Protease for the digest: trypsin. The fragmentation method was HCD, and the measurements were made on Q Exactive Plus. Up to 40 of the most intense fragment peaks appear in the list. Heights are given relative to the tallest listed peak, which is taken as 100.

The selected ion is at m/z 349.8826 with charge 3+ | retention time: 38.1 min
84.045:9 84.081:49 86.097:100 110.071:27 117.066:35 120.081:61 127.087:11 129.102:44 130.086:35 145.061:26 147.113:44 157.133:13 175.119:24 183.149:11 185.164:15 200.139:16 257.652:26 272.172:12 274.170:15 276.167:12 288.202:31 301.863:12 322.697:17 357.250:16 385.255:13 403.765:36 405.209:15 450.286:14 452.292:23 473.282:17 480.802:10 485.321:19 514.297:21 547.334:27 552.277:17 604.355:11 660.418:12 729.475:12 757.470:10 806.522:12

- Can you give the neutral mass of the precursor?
  Subtract 1.00728 from the m/z and multiply the result by 3: 1046.626 Da.

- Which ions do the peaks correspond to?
  y1 = 147.113; y3 = 357.250; y7 = 806.522; y7^2+ = 403.765; y8^2+ = 452.292; y8^3+ = 301.863; y9^2+ = 480.802; b2 = 145.061; y1-H2O = 129.102; y1-NH3 = 130.086; a2 = 117.066; PPRPV internal = 547.334; PRPVPL internal = 660.418; Imm-K-NH3 = 84.081; Imm-L/I = 86.097

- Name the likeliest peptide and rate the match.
  SGPPRPVPLK
Confidence: high